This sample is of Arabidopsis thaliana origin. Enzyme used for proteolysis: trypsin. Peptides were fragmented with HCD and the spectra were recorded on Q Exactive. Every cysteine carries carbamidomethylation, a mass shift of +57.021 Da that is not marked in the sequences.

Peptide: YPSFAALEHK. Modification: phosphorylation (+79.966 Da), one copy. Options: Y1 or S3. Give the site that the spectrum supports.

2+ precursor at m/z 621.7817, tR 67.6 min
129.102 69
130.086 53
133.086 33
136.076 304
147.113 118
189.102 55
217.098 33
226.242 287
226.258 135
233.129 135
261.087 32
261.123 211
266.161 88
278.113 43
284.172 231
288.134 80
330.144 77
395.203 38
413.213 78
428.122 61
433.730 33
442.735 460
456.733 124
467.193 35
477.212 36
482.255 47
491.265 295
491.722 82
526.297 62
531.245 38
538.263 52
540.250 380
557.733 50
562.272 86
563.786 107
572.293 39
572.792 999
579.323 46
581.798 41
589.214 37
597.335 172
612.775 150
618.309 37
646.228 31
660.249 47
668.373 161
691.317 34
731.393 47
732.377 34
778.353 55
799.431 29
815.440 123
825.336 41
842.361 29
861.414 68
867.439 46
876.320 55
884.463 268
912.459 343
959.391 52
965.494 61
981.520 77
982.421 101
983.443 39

YPS[Phospho]FAALEHK, modified at S3. On the basis of b2 at 261.123, y8²⁺ at 491.722 and y9²⁺ at 540.250, the site that fits is S3, not Y1.

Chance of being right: 99%
Marked peaks: 572.79 parent-H3PO4²⁺; 442.74 y8-H3PO4²⁺; 540.25 y9²⁺; 136.08 Y immonium; 491.27 y9-H3PO4²⁺; 884.46 y8-H3PO4; 284.17 y2; 261.12 b2; 597.34 y5; 668.37 y6; 612.78 parent-H2O²⁺; 233.13 a2; 815.44 y7; 147.11 y1; 266.16 y2-H2O; 491.72 y8²⁺; 413.21 y3; 981.52 y9-H3PO4; 330.14 b3-H3PO4; 129.10 y1-H2O; 861.41 b8-H3PO4; 526.30 y4; 428.12 b3; 130.09 y1-NH3; 959.39 b8; 579.32 y5-H2O; 395.20 y3-H2O; 531.25 y9-H2O²⁺; 477.21 b4-H3PO4; 732.38 b7-H3PO4; 646.23 b5